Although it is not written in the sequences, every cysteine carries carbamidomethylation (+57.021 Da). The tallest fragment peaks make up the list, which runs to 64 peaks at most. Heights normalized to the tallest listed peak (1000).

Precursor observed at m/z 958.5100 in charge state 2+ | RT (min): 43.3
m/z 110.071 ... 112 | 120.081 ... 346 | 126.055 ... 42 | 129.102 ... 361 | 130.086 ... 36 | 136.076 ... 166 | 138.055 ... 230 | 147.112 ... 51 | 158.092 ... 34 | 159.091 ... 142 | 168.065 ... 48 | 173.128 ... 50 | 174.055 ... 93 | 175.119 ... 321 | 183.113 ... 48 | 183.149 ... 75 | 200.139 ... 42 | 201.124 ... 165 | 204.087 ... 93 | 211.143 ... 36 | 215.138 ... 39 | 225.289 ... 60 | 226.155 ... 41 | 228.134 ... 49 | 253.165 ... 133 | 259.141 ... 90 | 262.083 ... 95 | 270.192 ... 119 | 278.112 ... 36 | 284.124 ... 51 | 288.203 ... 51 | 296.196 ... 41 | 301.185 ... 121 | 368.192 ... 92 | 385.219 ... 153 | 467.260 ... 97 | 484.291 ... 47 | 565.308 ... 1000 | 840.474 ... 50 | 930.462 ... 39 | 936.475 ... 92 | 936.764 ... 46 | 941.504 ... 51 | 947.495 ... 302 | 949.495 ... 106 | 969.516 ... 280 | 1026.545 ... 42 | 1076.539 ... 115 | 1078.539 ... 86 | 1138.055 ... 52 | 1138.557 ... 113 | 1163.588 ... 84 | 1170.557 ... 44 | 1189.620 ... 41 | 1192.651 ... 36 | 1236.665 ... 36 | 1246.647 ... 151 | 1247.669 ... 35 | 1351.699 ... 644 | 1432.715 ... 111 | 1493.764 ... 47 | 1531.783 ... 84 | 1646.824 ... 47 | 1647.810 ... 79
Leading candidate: IRDVWGIEGPIDAAFTR
Reliability: secure, 99%
Monoisotopic mass: 1914.9952 Da
Precursor mass error: +5.3 ppm
Explained intensity: 63%
Bond coverage: 12 of 16
Observed mass: 1915.005 Da
Fragment annotation: y1 +R (175.119), y5 (565.308), y9 (947.495), y10 +E (1076.539), y11 +I (1189.620), y12 +G (1246.647), y13 +W (1432.715), y14 +V (1531.783), y15 +D (1646.824), b2 +IR (270.192), b3 +D (385.219), b4 +V (484.291), b7 +WGI (840.474), b8 +E (969.516), b9 +G (1026.545), b11 +PI (1236.665), b12 +D (1351.699), b14 +AA (1493.764), y1-NH3 (158.092), y2-NH3 (259.141), y9-NH3 (930.462), b2-NH3 (253.165), b3-NH3 (368.192), b4-NH3 (467.260), prec-H2O^2 (949.495), internal-PI-CO (183.149), internal-PI (211.143), internal-EGP (284.124), immonium F (120.081), immonium W (159.091)

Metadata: The sample was sourced from Homo sapiens. The sample: material: urine; clinical group: healthy; extract: protein fraction (ultrafiltration retentate, digested); fraction: fraction 6; method: LC-MS/MS, Q Exactive. Dissociation method: HCD.